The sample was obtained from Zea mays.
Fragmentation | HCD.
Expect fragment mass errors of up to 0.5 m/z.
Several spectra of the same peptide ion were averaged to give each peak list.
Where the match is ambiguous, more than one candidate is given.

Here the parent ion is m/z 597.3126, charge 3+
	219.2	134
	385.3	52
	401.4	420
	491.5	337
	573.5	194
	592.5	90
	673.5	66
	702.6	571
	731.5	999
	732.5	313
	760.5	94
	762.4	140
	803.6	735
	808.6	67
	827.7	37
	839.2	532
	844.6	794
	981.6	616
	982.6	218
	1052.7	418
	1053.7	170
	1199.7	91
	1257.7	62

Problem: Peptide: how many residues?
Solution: Residues: 17.

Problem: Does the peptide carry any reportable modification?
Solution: No, none to report.

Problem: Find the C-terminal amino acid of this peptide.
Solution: Arginine, written R.

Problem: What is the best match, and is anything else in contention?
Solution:
  IASDFGFAHLSAGDILR - 99%

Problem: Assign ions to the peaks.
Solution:
ion	m/z
y3	401.4
y9^2+	491.5
y5	573.5
y13^2+	702.6
y7	731.5
y7 M+1	732.5
y15^2+	803.6
b16^2+	808.6
y8-NH3	827.7
y16^2+	839.2
y8	844.6
y9	981.6
y9 M+1	982.6
y10	1052.7
y10 M+1	1053.7
y11	1199.7

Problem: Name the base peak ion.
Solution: The peak at m/z 731.5 is assigned to y7, which represents the last 7 residues (SAGDILR), charge 1+.

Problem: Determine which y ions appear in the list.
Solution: y3, y5, y7, y8, y9, y10, y11, y13, y15 and y16.

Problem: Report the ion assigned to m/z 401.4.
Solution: m/z 401.4 is due to y3, that is, the last 3 residues (ILR), charge 1+.

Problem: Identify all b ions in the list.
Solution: b16.